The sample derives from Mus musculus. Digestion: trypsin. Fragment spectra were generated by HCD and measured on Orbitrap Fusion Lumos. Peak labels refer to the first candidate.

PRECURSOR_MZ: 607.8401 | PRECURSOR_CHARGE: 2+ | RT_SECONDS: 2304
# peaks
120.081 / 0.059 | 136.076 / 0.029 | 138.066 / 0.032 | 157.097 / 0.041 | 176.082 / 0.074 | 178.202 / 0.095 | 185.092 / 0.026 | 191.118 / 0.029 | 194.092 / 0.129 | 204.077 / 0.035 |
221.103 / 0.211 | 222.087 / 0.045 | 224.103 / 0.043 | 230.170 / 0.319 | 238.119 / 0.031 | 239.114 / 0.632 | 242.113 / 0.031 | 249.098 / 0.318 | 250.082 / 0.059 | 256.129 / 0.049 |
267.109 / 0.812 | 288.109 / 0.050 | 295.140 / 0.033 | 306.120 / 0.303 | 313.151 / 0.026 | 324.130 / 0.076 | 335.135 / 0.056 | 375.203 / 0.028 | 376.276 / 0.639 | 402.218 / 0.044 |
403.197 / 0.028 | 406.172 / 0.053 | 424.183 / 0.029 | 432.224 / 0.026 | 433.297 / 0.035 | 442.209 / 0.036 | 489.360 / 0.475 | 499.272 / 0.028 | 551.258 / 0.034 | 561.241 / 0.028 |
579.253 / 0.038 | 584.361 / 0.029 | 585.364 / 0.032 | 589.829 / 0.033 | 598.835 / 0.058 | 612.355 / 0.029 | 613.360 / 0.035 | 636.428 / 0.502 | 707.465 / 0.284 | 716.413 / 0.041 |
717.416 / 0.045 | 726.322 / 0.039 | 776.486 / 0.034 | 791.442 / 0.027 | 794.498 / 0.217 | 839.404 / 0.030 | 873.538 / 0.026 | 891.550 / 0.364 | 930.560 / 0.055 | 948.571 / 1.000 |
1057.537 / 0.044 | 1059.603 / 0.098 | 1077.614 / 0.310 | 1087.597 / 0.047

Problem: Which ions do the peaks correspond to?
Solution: 376.276 y1; 489.360 y2; 636.428 y3; 707.465 y4; 794.498 y5; 891.550 y6; 948.571 y7; 1077.614 y8; 267.109 b2; 324.130 b3; 579.253 b6; 726.322 b7; 839.404 b8; 776.486 y5-H2O; 873.538 y6-H2O; 930.560 y7-H2O; 1059.603 y8-H2O; 249.098 b2-H2O; 306.120 b3-H2O; 561.241 b6-H2O; 239.114 a2; 551.258 a6; 598.835 precursor-H2O²⁺; 157.097 internal PS-CO; 185.092 internal PS; 224.103 internal GPS-H2O; 238.119 internal PSA-H2O; 242.113 internal GPS; 256.129 internal PSA; 313.151 internal GPSA; 403.197 internal PSAF; 120.081 imm(F); 230.170 intact tag

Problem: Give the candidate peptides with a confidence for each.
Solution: HEGPSAFLK(tmt) 0.99

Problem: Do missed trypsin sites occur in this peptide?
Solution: None.

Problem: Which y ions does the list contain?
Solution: y1, y2, y3, y4, y5, y6, y7 and y8.

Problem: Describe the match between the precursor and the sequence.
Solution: Since the calculated m/z is 607.8402, the error works out to -0.1 ppm.